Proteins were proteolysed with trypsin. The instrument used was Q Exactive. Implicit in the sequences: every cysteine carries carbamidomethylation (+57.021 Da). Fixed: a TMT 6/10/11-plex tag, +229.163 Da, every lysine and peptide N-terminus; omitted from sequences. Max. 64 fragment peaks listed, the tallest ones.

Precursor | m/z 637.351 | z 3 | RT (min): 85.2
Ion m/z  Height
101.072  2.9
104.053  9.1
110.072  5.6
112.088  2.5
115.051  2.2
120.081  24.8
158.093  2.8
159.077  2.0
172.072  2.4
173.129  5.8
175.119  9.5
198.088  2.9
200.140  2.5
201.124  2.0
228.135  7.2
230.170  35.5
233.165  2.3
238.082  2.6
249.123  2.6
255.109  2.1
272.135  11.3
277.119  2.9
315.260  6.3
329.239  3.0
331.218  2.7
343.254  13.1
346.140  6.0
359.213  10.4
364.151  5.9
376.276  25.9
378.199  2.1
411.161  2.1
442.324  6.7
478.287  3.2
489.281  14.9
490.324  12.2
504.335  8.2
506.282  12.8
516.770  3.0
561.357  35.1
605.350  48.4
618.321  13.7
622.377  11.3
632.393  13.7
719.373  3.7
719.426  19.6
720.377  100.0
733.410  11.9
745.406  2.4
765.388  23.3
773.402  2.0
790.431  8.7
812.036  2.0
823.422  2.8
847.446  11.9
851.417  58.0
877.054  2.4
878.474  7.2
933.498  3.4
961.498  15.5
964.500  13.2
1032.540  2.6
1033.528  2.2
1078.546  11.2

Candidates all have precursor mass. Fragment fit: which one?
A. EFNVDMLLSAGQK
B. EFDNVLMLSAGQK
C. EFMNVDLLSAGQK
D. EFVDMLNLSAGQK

D, which is EFVDMLNLSAGQK. Matched b and y ions per candidate: 8 for A, 8 for B, 8 for C and 12 for D.

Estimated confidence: almost certain, 99%
Interpreted peaks:
mz,ion
376.276,y1
504.335,y2
561.357,y3
632.393,y4
719.426,y5
359.213,b1
506.282,b2
605.350,b3
720.377,b4
851.417,b5
964.500,b6
1078.546,b7
331.218,a1
478.287,a2
823.422,a5
159.077,int SA
173.129,int LS-28
200.140,int LN-28
201.124,int LS
228.135,int LN
101.072,imm(Q)
104.053,imm(M)
120.081,imm(F)
230.170,tag ion
Another precursor seems to contribute: LFDQGGNALFESINR (3+, m/z 637.33): y1 175.119, y4 489.281, b2 490.324, y5 618.321, b4 733.410, y6 765.388, b5 790.431, y7 878.474, b7 961.498